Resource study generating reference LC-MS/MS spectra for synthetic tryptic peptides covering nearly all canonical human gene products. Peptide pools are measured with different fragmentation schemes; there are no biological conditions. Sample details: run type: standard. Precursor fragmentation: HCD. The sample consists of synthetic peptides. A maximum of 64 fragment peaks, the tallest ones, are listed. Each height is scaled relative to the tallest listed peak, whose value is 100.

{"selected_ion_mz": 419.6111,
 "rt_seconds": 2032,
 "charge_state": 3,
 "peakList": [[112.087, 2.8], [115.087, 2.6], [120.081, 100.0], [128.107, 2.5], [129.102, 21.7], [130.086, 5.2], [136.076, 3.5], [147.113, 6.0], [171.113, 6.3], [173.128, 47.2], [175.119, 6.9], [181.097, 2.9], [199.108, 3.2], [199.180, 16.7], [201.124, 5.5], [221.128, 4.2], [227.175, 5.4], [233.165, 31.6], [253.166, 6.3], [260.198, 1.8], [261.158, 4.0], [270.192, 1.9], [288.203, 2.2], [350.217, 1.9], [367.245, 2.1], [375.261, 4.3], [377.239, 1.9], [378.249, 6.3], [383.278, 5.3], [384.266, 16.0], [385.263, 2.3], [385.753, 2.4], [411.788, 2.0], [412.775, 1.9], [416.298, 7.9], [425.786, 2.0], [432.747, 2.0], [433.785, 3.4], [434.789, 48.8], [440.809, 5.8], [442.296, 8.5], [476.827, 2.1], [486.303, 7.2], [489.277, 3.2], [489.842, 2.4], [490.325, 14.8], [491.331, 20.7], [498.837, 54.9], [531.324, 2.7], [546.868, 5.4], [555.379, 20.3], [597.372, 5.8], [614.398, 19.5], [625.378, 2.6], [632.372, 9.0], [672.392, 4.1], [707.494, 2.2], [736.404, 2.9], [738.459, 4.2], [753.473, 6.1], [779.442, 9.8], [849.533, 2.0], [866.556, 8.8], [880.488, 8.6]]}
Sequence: FIILRPLRTK
Assignment confidence: 99%
Modifications: none
Cleavages seen: 6 of 9
Measured neutral mass: 1255.811 Da
Fragment ions: 112.087: immonium R-NH3, 120.081: immonium F, 129.102: y1-H2O, 130.086: y1-NH3, 147.113: y1, 199.180: internal II-CO, 227.175: internal II, 233.165: a2, 261.158: b2, 270.192: internal LR, 367.245: internal LRP, 377.239: y6-NH3²⁺, 383.278: internal ILR, 385.753: y6²⁺, 433.785: y7-NH3²⁺, 442.296: y7²⁺, 490.325: y8-NH3²⁺, 498.837: y8²⁺, 546.868: y9-NH3²⁺, 555.379: y9²⁺, 597.372: y5-NH3, 614.398: y5, 753.473: y6-NH3, 866.556: y7-NH3